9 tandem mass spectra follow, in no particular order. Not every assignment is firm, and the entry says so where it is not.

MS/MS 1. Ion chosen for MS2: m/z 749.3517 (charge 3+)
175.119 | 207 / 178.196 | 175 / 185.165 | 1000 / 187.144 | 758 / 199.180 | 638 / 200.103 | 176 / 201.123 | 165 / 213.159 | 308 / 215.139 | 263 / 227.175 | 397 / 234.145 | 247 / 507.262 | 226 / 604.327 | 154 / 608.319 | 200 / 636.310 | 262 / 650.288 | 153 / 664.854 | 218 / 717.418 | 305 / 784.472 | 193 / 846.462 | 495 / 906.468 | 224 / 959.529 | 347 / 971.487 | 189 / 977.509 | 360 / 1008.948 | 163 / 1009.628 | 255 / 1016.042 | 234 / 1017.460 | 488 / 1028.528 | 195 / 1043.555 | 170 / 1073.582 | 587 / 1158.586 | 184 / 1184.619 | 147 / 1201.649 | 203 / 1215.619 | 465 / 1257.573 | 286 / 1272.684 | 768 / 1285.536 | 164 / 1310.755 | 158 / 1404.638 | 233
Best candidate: LVNSQYHFTDEYLEC[Propionamide]VSK
Match probability: 0.40
Precursor neutral mass: 2245.033 Da
Annotation: y2 234.145 | y4 507.262 | y5 636.310 | y10 1257.573 | y11 1404.638 | y16(2+) 1017.460 | b2 213.159 | y16-NH3(2+) 1008.948 | b8-H2O 971.487 | a2 185.165

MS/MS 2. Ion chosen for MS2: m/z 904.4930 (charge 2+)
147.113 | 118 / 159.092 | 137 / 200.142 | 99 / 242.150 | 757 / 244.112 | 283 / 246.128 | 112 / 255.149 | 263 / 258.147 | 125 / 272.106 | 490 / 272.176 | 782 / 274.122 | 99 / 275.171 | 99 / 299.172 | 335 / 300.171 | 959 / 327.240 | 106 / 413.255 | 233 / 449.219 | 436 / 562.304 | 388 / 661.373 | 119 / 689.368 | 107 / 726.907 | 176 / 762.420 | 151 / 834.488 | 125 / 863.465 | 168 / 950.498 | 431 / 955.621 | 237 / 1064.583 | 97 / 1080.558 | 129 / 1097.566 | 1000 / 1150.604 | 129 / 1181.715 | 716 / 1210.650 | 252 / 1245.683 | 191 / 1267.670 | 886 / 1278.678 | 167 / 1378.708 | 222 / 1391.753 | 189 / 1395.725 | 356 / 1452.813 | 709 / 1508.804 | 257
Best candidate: WLLQGIFSTTVLC[Propionamide]QK
Match probability: 0.90
Elemental formula: C84H134N20O22S | Cleavages seen: 13 of 14 | Precursor neutral mass: 1806.971 Da
Annotation: y1 147.113 | y2 275.171 | y3 449.219 | y4 562.304 | y5 661.373 | y6 762.420 | y7 863.465 | y8 950.498 | y9 1097.566 | y10 1210.650 | y11 1267.670 | y12 1395.725 | y13 1508.804 | b2 300.171 | b3 413.255 | y2-NH3 258.147 | y12-NH3 1378.708 | y12-H2O(2+) 689.368 | a2 272.176 | internal LQ 242.150 | internal LQG 299.172 | imm W 159.092

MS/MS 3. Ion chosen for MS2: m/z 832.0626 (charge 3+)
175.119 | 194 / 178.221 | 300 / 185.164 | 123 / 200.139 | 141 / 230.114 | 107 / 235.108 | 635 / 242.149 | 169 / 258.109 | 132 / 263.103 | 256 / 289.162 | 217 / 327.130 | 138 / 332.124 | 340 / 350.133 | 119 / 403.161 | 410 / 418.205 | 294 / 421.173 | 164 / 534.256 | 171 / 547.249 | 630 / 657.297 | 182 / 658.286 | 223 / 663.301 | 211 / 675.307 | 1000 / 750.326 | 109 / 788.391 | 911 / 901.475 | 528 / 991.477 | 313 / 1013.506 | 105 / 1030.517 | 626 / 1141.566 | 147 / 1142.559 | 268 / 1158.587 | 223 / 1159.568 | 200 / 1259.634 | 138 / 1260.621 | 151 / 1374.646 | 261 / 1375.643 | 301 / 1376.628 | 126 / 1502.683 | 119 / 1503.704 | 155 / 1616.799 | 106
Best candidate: DFSALESQLQDTQELLQEENR at M+1
Match probability: 0.70
Not ruled out: DFSALESQLQ[Deamidated]DTQELLQEENR [0.10]; DFSALESQLQDTQ[Deamidated]ELLQEENR [0.10]
Precursor neutral mass: 2493.166 Da (M+1 peak)
Annotation (first sequence): y1 175.119 | y2 289.162 | y3 418.205 | y4 547.249 | y5 675.307 | y6 788.391 | y7 901.475 | y8 1030.517 | y9 1158.587 | y10 1259.634 | y11 1374.646 | b2 263.103 | b3 350.133 | b4 421.173 | b5 534.256 | b6 663.301 | b7 750.326 | b9 991.477 | y5-H2O 657.297 | y5-NH3 658.286 | b3-H2O 332.124 | b4-H2O 403.161 | a2 235.108 | internal TQ 230.114 | internal QL 242.149 | internal QE 258.109 | y11 isotope 1375.643

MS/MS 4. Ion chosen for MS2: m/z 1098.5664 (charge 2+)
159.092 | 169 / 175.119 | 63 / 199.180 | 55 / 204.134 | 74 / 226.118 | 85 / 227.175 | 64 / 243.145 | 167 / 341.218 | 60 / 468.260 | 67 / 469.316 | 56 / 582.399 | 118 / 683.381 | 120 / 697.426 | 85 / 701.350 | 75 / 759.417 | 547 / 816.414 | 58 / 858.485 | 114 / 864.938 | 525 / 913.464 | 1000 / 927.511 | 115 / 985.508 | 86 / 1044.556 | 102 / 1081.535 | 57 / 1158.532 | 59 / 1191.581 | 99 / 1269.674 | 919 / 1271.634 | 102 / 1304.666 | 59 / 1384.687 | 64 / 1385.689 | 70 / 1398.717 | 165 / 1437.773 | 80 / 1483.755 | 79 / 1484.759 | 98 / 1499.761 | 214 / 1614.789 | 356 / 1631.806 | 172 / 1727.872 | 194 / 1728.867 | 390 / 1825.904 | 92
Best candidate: IAWPPPTELGSSGSALE[Carbamidomethyl]EGIK
Match probability: 0.15
Not ruled out: IAWPPPTELGSSGSALEE[Carbamidomethyl]GIK [0.15]
The peaks do not settle the modification site.
Precursor neutral mass: 2195.118 Da
Annotation (first sequence): y12 1191.581 | y13 1304.666 | y16 1631.806 | y16(2+) 816.414 | y17 1728.867 | y17(2+) 864.938 | y18 1825.904 | y18(2+) 913.464 | b4 468.260 | y16-NH3 1614.789 | b10-H2O 1044.556 | imm W 159.092

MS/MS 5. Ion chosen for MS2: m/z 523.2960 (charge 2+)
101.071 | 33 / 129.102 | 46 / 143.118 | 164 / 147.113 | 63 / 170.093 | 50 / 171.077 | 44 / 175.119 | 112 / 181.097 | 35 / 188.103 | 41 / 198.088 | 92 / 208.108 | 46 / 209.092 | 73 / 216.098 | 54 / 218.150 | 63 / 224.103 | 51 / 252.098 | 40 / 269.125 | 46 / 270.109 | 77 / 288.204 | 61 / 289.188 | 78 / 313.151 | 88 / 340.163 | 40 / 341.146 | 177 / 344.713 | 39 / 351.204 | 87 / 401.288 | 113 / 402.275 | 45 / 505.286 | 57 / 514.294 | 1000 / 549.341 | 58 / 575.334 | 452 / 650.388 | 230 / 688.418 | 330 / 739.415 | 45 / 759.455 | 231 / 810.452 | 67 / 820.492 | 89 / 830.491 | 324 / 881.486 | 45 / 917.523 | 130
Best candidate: QSAALC[Propionamide]LLR
Match probability: 0.90
Elemental formula: C44H80N14O13S | Cleavages seen: 8 of 8 | Precursor neutral mass: 1044.577 Da
Annotation: y1 175.119 | y2 288.204 | y3 401.288 | y4 575.334 | y5 688.418 | y5(2+) 344.713 | y6 759.455 | y7 830.491 | y8 917.523 | b2 216.098 | b2-H2O 198.088 | b3-H2O 269.125 | b3-NH3 270.109 | b4-H2O 340.163 | b4-NH3 341.146 | a1 101.071 | a2 188.103 | precursor-H2O(2+) 514.294

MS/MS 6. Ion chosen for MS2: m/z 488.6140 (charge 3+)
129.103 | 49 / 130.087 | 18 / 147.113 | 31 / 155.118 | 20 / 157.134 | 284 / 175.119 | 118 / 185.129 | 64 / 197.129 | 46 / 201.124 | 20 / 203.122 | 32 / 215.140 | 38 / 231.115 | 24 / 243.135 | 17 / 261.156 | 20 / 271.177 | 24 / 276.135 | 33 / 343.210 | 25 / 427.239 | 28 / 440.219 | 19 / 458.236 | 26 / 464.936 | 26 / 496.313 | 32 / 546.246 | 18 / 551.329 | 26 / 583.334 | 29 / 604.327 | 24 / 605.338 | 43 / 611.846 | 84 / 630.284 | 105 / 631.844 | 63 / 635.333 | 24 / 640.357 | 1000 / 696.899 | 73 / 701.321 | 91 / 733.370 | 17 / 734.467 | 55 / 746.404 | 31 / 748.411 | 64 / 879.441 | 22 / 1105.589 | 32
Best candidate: ALGGC[Propionamide]TRPHVILR
Match probability: 0.90
Elemental formula: C63H110N22O16S | Cleavages seen: 7 of 12 | Precursor neutral mass: 1462.820 Da
Annotation: y1 175.119 | y6 734.467 | y8(2+) 496.313 | y9(2+) 583.334 | y10(2+) 611.846 | y11(2+) 640.357 | y11(3+) 427.239 | y12(2+) 696.899 | y12(3+) 464.936 | b2 185.129 | y2-NH3 271.177 | y11-NH3(2+) 631.844 | a2 157.134

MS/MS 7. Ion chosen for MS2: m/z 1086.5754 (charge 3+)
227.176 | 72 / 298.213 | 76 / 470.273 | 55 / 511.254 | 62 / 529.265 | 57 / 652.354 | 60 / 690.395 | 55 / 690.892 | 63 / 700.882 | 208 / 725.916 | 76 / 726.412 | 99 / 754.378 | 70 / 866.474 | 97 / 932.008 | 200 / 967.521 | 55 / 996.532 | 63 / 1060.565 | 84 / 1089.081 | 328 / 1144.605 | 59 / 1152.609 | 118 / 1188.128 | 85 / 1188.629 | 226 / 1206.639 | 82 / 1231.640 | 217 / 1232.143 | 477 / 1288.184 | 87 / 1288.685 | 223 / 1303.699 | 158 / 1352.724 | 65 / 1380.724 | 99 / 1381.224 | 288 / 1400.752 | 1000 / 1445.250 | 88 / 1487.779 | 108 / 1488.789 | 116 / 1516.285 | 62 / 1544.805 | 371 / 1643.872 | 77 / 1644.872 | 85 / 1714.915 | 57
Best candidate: ILAAQGQLSAQGGAQ[Deamidated]PSVEAPAAPRPTATQLTR
Match probability: 0.85
Elemental formula: C139H233N43O47 | Cleavages seen: 14 of 32 | Precursor neutral mass: 3256.704 Da
Annotation: y13(2+) 690.395 | y14(2+) 725.916 | y18(2+) 932.008 | y19(2+) 996.532 | y21(2+) 1060.565 | y22(2+) 1089.081 | y24(2+) 1188.629 | y25(2+) 1232.143 | y26(2+) 1288.685 | y27(2+) 1352.724 | y28(2+) 1381.224 | y29(2+) 1445.250 | y31(2+) 1516.285 | b2 227.176 | b3 298.213 | y23-NH3(2+) 1144.605 | y13(2+) isotope 690.892 | y14(2+) isotope 726.412

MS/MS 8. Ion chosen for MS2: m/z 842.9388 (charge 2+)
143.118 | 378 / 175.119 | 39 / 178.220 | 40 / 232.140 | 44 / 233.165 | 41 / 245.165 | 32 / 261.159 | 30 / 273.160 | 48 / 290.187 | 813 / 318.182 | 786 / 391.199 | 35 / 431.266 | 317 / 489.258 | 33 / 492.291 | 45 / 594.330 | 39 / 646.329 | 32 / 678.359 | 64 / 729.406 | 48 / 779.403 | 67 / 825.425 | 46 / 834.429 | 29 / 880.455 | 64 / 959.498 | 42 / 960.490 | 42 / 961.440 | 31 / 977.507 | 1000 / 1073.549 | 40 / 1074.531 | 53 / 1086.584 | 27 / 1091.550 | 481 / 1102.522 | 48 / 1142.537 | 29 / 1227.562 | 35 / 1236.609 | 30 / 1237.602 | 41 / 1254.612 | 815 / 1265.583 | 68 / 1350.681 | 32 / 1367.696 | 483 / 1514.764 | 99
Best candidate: [Carbamidomethyl]-LFIYNPTTGEFLGR
Match probability: 0.85
Elemental formula: C79H117N19O22 | Cleavages seen: 11 of 13 | Precursor neutral mass: 1683.863 Da
Annotation: y1 175.119 | y2 232.140 | y4 492.291 | y6 678.359 | y7 779.403 | y8 880.455 | y9 977.507 | y9(2+) 489.258 | y10 1091.550 | y11 1254.612 | y12 1367.696 | y13 1514.764 | b2 318.182 | b3 431.266 | b4 594.330 | y9-H2O 959.498 | y10-NH3 1074.531 | y11-H2O 1236.609 | y12-NH3 1350.681 | a1 143.118 | a2 290.187 | precursor-NH3(2+) 834.429 | internal FI-CO 233.165 | internal FI 261.159 | internal IYN 391.199 | y11-H2O isotope 1237.602

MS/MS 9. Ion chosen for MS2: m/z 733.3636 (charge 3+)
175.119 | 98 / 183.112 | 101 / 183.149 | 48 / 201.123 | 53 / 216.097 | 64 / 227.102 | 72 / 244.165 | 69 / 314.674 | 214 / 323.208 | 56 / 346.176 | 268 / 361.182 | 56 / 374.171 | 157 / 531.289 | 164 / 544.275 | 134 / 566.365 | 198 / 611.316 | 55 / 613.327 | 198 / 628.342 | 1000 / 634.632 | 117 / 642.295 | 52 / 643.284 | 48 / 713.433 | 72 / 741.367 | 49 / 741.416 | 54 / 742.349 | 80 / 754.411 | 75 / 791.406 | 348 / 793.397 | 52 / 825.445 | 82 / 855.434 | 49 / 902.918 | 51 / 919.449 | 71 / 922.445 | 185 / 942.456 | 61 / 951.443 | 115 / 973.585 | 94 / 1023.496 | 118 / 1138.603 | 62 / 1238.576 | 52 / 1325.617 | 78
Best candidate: no reliable match
Precursor neutral mass: 2197.069 Da

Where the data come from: Sampled organism(s): Homo sapiens. Flag immunoprecipitation-mass spectrometry was used to find proteins that interact with CDK4, seeking deubiquitinases that control CDK4 stability. HEK-293T cells were transfected with Flag-tagged CDK4 or an empty Flag vector and the anti-Flag pull-downs were compared. Experimental condition: strain: HEK-293T; material: cells; genotype: Flag empty vector; treatment: anti-Flag immunoprecipitation; time: 48 h after transfection; extract: Flag M2-agarose pull-down, SDS-PAGE. Proteins were subjected to digestion with trypsin. The spectra come from Orbitrap Fusion Lumos, and fragmentation was by HCD.